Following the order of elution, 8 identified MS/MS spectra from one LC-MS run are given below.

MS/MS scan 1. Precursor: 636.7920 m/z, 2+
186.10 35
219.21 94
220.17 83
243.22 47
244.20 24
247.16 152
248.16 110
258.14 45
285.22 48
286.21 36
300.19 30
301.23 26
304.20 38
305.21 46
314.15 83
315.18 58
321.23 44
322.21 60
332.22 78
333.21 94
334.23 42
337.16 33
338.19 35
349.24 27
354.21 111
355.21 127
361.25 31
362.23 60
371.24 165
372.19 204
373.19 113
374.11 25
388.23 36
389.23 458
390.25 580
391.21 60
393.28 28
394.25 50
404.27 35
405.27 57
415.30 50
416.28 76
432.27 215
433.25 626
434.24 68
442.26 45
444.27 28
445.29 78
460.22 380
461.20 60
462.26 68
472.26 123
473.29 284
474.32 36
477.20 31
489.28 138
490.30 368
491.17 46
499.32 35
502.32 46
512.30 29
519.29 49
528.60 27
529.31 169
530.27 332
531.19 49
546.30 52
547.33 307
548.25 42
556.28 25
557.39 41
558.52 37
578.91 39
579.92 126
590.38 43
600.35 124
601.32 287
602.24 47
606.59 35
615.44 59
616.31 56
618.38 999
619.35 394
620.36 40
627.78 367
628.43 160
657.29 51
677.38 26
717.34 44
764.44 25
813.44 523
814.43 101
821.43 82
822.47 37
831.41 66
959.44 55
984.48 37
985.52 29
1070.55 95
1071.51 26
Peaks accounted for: y4 (460.22), y6 +TR (717.34), y7 +N (831.41), y9 +GA (959.44), y11++ +QA (579.92), b2 +[Carbamyl]-AQ (243.22), b3 +A (314.15), b4 +G (371.24), b6 +AN (556.28), b7 +T (657.29), b8 +R (813.44), b10 +PC[Carbamidomethyl] (1070.55), b4-NH3 (354.21), parent-H2O++ (627.78), y4 isotope (461.20), b8 isotope (814.43), b10 isotope (1071.51)
Sequence: [Carbamyl]-AQAGANTRPC[Carbamidomethyl]PS (90%)
Elemental formula: C49H81N19O19S
Calculated mass: 1271.5677 Da
Mass error: +1.4 ppm
Protein's organism: Homo sapiens
Stretches of unproven order: P9-C10, P11-S12

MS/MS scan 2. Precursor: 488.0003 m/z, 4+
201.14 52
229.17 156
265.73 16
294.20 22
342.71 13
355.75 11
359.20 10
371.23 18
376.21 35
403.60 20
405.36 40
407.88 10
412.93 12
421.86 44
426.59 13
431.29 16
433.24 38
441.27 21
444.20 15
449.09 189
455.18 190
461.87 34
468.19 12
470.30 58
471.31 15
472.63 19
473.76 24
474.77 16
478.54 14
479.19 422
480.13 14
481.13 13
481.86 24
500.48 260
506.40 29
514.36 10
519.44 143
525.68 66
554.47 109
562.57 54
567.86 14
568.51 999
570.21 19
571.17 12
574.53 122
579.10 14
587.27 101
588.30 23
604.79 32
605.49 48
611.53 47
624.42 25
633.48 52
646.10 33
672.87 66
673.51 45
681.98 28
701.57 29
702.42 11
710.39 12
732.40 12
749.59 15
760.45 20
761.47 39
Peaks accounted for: y10++ (554.47), y11++ +T (604.79), y12++ +G (633.48), y13++ +P (681.98), y13+++ (455.18), y17+++ (574.53), b2 +VE (229.17), b3 +F (376.21), b4 +G (433.24), b6 +PG (587.27), y15-H2O+++ (500.48), y16-H2O+++ (519.44), y17-H2O+++ (568.51), b10-H2O++ (441.27), a2 (201.14), y13-H2O+++ or y3 (449.09), b6 isotope (588.30)
Sequence: VEFGPGPGTGQLVFGGHHR (99%)
Elemental formula: C88H129N27O24
Calculated mass: 1947.9704 Da
Mass error: +0.9 ppm
Protein's organism: Homo sapiens
Stretches of unproven order: V1-E2, P5-G6, G10-R19

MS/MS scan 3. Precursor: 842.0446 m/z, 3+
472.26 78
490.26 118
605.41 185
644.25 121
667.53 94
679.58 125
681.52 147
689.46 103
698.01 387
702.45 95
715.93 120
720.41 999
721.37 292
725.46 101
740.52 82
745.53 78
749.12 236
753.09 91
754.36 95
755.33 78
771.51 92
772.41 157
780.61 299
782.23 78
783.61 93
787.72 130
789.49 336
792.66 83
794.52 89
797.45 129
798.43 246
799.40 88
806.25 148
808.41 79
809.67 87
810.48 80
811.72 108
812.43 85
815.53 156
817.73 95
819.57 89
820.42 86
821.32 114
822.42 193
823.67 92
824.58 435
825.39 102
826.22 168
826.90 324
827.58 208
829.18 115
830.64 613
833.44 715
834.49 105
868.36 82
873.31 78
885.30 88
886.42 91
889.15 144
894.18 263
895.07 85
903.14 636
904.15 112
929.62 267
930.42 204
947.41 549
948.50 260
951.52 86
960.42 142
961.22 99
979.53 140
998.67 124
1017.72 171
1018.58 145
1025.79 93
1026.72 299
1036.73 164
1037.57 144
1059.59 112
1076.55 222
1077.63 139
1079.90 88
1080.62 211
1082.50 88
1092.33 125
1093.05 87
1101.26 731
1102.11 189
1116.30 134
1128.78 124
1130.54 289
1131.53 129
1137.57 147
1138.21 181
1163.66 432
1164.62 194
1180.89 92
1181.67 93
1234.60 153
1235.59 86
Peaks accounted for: y4 (490.26), y5 +D (605.41), y6 +N[Deamidated] (720.41), y7 +I (833.44), y8 +N (947.41), y9 +E (1076.55), y10 +S (1163.66), y11 +A (1234.60), y12++ +C[Carbamidomethyl] (698.01), y18++ (998.67), y20++ +DY (1137.57), b5 (644.25), b6 +K (772.41), b7 +T (873.31), b10 +GSI (1130.54), b12++ +C[Carbamidomethyl]A (681.52), b14++ +SE (789.49), b16++ +NI (903.14), b17++ +N[Deamidated] (960.42), y4-H2O (472.26), y13-H2O++ (745.53), y13++ or b6-H2O (754.36), y6 isotope (721.37), y7 isotope (834.49), y8 isotope (948.50), y9 isotope (1077.63), b10 isotope (1131.53), y10 isotope (1164.62), y11 isotope (1235.59)
Sequence: YSDYDKTGSIC[Carbamidomethyl]ASENIN[Deamidated]DTLTR (98%)
Elemental formula: C104H162N28O43S
Calculated mass: 2523.1071 Da
Mass error: +1.9 ppm
Protein's organism: Homo sapiens
Stretches of unproven order: Y1-S2, D3-Y4, G8-I10, T19-R22

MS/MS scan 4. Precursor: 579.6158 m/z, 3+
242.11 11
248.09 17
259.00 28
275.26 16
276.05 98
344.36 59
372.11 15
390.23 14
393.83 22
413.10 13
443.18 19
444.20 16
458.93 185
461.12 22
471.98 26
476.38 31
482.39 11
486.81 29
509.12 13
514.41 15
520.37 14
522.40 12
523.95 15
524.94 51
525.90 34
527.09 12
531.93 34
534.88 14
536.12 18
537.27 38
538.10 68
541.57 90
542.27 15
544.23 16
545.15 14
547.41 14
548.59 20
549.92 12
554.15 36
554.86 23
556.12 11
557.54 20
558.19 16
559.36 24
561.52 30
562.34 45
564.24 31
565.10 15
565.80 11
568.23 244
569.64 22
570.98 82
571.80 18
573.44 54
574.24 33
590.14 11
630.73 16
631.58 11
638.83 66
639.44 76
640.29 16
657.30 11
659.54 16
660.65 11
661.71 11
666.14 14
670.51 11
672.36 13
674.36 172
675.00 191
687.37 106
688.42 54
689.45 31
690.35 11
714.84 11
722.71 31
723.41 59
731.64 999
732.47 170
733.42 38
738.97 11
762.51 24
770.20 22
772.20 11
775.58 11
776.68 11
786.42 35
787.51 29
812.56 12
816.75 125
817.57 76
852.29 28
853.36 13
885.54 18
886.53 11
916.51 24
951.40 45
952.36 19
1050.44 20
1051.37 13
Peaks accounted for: y5 (687.37), y6 +V (786.42), y8++ +YV (524.94), y10++ +EV (638.83), y11++ +A (674.36), y12++ +N (731.64), y13+++ +C[Carbamidomethyl] (541.57), b2 +DC[Carbamidomethyl] (276.05), b4 +NA (461.12), b7 +EVY (852.29), b8 +V (951.40), b8++ (476.38), y5 isotope (688.42), b7 isotope (853.36), b8 isotope (952.36)
Sequence: DC[Carbamidomethyl]NAEVYVVPWEKK (99%)
Elemental formula: C78H117N19O24S
Calculated mass: 1735.8240 Da
Mass error: +0.9 ppm
Protein's organism: Homo sapiens
Stretches of unproven order: E5-V6, P10-K14

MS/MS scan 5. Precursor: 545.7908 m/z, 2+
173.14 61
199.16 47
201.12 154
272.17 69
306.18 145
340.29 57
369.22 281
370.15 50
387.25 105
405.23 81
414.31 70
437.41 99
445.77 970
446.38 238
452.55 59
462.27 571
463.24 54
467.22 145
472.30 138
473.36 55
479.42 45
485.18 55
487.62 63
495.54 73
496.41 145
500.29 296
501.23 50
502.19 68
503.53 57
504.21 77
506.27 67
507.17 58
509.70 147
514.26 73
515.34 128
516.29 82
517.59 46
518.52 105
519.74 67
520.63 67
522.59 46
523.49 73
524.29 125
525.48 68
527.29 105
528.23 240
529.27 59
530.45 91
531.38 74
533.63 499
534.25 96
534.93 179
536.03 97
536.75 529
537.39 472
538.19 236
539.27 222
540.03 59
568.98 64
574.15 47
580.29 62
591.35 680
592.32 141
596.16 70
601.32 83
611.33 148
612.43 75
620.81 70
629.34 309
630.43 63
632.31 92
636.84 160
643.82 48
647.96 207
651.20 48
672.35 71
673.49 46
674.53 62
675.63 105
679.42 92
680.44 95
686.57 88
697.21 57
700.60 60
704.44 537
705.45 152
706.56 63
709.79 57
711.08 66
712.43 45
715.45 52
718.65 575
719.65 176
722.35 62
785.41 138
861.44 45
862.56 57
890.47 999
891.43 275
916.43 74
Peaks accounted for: y2 +MR (306.18), y3 +V (405.23), y4 +G (462.27), y5 +E (591.35), y6 +I (704.44), y7 +W (890.47), y7++ (445.77), y8++ +T (496.41), b2 +VT (201.12), b3 +W (387.25), b4 +I (500.29), b5 +E (629.34), b7 +GV (785.41), b8 +M (916.43), b3-H2O (369.22), b5-H2O (611.33), a2 (173.14), a4 (472.30), a5 (601.32), parent-H2O++ (536.75), b3-H2O isotope (370.15), y4 isotope (463.24), b4 isotope (501.23), y5 isotope (592.32), b5-H2O isotope (612.43), b5 isotope (630.43), y6 isotope (705.45), y7 isotope (891.43)
Sequence: VTWIEGVMR (99%)
Elemental formula: C49H79N13O13S
Calculated mass: 1089.5641 Da
Mass error: +2.7 ppm
Protein's organism: Homo sapiens
Stretches of unproven order: none

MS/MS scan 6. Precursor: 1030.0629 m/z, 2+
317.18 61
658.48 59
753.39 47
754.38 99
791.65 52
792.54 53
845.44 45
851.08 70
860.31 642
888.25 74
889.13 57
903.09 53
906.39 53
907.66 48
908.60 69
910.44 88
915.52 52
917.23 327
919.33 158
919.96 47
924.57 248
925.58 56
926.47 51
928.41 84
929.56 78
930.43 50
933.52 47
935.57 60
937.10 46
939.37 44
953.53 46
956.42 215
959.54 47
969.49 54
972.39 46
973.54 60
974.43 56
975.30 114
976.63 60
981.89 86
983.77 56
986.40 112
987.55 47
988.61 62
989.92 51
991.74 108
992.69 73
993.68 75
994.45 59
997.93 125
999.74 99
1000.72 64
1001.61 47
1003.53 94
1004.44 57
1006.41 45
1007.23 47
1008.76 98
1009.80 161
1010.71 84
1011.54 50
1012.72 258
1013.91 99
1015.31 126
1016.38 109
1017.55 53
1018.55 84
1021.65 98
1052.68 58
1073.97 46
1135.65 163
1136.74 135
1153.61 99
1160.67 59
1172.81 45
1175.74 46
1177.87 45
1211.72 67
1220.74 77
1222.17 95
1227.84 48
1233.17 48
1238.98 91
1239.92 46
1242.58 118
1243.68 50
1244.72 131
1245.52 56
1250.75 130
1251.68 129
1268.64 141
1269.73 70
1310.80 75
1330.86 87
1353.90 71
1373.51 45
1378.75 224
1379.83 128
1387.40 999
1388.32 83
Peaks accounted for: y6 (658.48), y9 +FSV (991.74), y11 +GS (1135.65), y12 +D (1250.75), y13 +K (1378.75), y16++ +PQD (860.31), y17++ +N (917.23), b8 (924.57), b7-H2O (791.65), b7-NH3 (792.54), b8-H2O (906.39), b8-NH3 (907.66), b8 isotope (925.58), y9 isotope (992.69), y11 isotope (1136.74), y13 isotope (1379.83)
Sequence: LLNPQDKDGSFSVVITGLR (99%)
Elemental formula: C91H151N25O29
Calculated mass: 2058.1110 Da
Mass error: +0.1 ppm
Protein's organism: Homo sapiens
Stretches of unproven order: P4-D6, G9-S10, F11-V13, V14-R19

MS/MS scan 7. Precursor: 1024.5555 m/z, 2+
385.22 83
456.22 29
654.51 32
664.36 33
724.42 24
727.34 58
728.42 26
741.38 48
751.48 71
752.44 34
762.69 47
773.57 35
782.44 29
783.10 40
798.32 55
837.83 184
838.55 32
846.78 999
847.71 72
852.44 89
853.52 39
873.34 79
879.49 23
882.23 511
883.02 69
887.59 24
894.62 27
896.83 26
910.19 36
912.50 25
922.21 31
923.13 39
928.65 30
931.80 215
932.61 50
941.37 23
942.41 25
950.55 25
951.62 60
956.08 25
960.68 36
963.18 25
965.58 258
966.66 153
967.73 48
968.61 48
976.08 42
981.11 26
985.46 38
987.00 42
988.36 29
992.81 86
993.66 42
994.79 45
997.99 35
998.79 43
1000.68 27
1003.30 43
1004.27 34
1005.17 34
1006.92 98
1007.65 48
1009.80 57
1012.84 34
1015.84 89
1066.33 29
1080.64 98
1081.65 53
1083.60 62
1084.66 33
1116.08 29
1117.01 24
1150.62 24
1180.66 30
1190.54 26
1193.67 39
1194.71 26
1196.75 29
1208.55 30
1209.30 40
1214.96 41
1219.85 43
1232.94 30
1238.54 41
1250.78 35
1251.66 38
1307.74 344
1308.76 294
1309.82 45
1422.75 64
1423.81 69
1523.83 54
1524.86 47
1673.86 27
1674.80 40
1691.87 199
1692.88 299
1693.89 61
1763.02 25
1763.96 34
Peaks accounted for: y5 (664.36), y6 +S (751.48), y7 +T (852.44), y8 +L (965.58), y9 +N[Deamidated] (1080.64), y10 +L (1193.67), y11 +G (1250.78), y12 +G (1307.74), y13 +D (1422.75), y14 +T (1523.83), y16 +PA (1691.87), y16++ (846.78), y17 +A (1763.02), y17++ (882.23), y18++ +V (931.80), b8 (741.38), b9 +G (798.32), b11 +GL (968.61), b12 +N[Deamidated] (1083.60), b13 +L (1196.75), y16-H2O (1673.86), b11-H2O (950.55), parent-H2O++ (1015.84), y6 isotope (752.44), y7 isotope (853.52), y8 isotope (966.66), y9 isotope (1081.65), b12 isotope (1084.66), y10 isotope (1194.71), y12 isotope (1308.76), y13 isotope (1423.81), y14 isotope (1524.86), y17 isotope (1763.96)
Sequence: SVVAPATDGGLN[Deamidated]LTSTFLRK (99%)
Elemental formula: C90H150N24O30
Calculated mass: 2047.0950 Da
Mass error: +0.7 ppm
Protein's organism: Homo sapiens
Stretches of unproven order: S1-V2, P5-A6, T16-K20

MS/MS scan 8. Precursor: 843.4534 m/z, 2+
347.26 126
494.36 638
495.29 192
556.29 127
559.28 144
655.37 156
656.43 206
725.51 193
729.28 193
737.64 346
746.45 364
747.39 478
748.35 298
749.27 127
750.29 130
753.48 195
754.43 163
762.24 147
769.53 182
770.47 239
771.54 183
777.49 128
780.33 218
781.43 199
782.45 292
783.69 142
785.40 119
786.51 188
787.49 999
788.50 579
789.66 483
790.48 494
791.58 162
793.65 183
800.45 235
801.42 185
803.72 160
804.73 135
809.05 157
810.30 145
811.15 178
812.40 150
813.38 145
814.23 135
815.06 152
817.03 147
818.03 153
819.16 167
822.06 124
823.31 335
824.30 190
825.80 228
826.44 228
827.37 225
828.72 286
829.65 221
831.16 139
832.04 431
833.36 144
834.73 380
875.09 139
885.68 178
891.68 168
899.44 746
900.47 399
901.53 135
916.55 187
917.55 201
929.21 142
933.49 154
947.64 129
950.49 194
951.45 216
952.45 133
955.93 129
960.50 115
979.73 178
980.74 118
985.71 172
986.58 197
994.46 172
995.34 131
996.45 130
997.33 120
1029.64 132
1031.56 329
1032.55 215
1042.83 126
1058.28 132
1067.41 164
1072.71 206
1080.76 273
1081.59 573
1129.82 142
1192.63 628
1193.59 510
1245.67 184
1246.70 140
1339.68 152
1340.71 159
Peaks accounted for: y3 +SKL (347.26), y4 +F (494.36), y7 +PPV (787.49), y8 +E (916.55), y9 +D (1031.56), y11 +DV (1245.67), y13++ +VE (737.64), b5 (556.29), b6 +V (655.37), b8 +DE (899.44), b11 +PPV (1192.63), b12 +F (1339.68), b7 or y7-NH3 (770.47), parent-H2O++ (834.73), y4 isotope (495.29), y7 isotope (788.50), b8 isotope (900.47), y9 isotope (1032.55), b11 isotope (1193.59), y11 isotope (1246.70), b12 isotope (1340.71)
Sequence: IVVEDVDEPPVFSKL (99%)
Elemental formula: C78H124N16O25
Calculated mass: 1684.8924 Da
Mass error: -0.1 ppm
Protein's organism: Homo sapiens
Stretches of unproven order: I1-V2, V3-E4, P9-V11, S13-L15

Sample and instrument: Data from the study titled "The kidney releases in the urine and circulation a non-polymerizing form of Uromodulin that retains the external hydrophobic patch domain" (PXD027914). The material is from Homo sapiens. The sample: method: Orbitrap Fusion Lumos, trypsin digest, CID. Cleavage enzyme: trypsin. Fragmentation used: CID. Low-resolution MS/MS; allow 0.5 m/z on fragment masses.